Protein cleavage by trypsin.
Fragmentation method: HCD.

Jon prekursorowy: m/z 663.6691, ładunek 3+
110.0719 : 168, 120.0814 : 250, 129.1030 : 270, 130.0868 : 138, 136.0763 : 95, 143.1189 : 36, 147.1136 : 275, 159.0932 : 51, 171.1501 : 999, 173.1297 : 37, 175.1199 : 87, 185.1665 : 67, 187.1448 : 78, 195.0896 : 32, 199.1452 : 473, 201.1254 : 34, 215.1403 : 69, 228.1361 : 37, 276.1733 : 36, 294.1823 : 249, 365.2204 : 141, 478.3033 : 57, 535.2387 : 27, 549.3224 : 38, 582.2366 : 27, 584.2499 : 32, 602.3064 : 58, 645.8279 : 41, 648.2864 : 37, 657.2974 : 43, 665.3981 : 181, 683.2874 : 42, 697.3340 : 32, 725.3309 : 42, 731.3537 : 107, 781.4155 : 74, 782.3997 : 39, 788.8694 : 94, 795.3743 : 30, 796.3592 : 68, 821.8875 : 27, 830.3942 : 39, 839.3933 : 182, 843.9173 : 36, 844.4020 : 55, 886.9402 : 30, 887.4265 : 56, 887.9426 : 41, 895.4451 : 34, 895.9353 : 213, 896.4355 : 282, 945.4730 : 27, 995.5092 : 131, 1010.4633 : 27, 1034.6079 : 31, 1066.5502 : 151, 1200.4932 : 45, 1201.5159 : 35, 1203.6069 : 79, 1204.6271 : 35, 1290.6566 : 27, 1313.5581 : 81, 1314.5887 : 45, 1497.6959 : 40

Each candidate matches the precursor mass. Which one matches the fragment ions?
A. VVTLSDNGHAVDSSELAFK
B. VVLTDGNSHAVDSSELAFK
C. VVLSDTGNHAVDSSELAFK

VVLTDGNSHAVDSSELAFK, choice B.

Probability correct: 0.99
Peak annotations: y1 147.1136, y2 294.1823, y3 365.2204, y4 478.3033, y7 781.4155, y8 896.4355, y9 995.5092, y10 1066.5502, y11 1203.6069, y11 2+ 602.3064, y12 2+ 645.8279, y14 2+ 731.3537, y15 2+ 788.8694, y16 2+ 839.3933, y17 2+ 895.9353, y18 2+ 945.4730, b2 199.1452, y1-H2O 129.1030, y1-NH3 130.0868, y2-H2O 276.1733, y16-H2O 2+ 830.3942, y17-NH3 2+ 887.4265, a2 171.1501, LT-CO internal 187.1448, LT internal 215.1403, imm H 110.0719, imm F 120.0814